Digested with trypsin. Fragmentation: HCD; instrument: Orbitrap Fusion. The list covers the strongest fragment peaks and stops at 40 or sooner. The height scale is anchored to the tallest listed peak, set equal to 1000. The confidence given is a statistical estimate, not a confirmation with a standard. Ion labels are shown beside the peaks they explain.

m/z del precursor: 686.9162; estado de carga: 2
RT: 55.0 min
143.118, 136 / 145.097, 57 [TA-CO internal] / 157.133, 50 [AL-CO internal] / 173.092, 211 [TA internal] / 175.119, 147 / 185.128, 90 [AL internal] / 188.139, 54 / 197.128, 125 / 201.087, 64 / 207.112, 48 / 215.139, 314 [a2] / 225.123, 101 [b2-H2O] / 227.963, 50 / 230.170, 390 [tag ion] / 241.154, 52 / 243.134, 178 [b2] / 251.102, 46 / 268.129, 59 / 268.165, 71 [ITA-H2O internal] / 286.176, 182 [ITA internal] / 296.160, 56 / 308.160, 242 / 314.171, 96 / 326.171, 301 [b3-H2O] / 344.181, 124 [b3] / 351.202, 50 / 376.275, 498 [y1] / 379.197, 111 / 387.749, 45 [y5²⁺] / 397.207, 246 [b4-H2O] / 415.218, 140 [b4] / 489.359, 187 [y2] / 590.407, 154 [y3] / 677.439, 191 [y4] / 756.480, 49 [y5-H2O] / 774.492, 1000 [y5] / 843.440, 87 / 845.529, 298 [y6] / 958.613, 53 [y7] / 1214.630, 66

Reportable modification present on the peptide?
Yes, specifically a TMT 6/10/11-plex tag on K11.

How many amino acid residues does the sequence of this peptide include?
The peptide has 11 residues.

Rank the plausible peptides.
EITALAPSTIK[TMT6plex]
Assignment confidence: 99%